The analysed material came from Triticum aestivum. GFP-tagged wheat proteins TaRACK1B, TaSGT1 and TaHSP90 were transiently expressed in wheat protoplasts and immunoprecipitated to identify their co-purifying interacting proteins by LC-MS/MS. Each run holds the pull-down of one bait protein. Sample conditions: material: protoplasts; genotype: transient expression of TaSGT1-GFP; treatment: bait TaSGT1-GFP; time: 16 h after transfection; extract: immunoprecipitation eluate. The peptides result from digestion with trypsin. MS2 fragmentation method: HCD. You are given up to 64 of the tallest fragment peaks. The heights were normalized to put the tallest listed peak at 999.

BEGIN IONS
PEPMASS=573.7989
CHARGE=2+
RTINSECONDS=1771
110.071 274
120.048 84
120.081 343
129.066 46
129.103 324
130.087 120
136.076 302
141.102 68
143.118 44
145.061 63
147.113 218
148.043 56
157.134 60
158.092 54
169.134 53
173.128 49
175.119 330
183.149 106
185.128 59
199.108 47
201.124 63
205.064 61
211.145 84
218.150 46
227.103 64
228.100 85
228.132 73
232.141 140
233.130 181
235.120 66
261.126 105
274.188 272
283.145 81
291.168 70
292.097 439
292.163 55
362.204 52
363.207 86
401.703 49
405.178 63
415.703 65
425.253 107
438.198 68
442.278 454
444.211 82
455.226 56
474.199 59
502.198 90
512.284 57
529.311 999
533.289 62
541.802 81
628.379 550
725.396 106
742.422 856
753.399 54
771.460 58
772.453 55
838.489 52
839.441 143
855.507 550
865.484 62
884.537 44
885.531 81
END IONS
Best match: SGM[Oxidation]LNVSPIGR, 0.95
Error: -2.7 ppm | Measured neutral mass: 1145.583 Da | Order not shown by the fragments: S1-G2, P8-I9
What each peak is: {"145.061": "b2", "158.092": "y1-NH3", "175.119": "y1", "183.149": "PI-CO internal", "205.064": "GM[Oxidation] internal", "211.145": "PI internal", "228.100": "b3-CH4SO", "232.141": "y2", "261.126": "M[Oxidation]L internal", "292.097": "b3", "405.178": "b4", "425.253": "y4-NH3", "442.278": "y4", "455.226": "b5-CH4SO", "502.198": "b5-NH3", "512.284": "y5-NH3", "529.311": "y5", "541.802": "precursor-CH4SO²⁺", "628.379": "y6", "725.396": "y7-NH3", "742.422": "y7", "855.507": "y8"}